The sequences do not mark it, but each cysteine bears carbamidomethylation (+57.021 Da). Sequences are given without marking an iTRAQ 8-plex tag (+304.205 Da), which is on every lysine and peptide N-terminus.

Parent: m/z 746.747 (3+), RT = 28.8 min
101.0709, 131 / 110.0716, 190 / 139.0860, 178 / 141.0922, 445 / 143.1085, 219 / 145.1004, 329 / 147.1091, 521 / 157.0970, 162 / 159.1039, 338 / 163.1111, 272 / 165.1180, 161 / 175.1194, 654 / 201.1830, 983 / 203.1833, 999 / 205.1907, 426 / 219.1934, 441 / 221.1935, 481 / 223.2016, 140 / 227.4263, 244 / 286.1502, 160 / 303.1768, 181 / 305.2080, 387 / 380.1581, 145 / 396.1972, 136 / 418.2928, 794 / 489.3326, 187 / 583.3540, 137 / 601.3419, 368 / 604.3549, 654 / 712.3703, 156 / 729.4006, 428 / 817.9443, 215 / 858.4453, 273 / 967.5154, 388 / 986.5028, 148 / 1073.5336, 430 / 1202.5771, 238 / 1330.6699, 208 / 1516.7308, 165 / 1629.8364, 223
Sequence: LADKESQEQGLQQR (confidence 0.99)
Mods: only the fixed ones
Chemical formula: C80[13C]14H160N28[15N]2O32
Calculated mass: 2237.2225 Da
Share of listed intensity explained: 39%
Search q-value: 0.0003
Order taken from the database: G10-Q12
Peak labels: 101.0709 immonium Q, 175.1194 y1+, 286.1502 y2-NH3+, 303.1768 y2+, 418.2928 b1+, 489.3326 b2+, 583.3540 b5++, 601.3419 y5+, 604.3549 b3+, 712.3703 y6-NH3+, 729.4006 y6+, 817.9443 y11++, 858.4453 y7+, 986.5028 y8+, 1073.5336 y9+, 1202.5771 y10+

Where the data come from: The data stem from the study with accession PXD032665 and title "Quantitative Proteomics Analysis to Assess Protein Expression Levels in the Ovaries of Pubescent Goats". Species: Capra hircus. Sample conditions: strain: Anhui white goat; material: ovary; itraq mix: prepubertal and pubertal ovaries. Protease: trypsin. Source instrument: Q Exactive HF.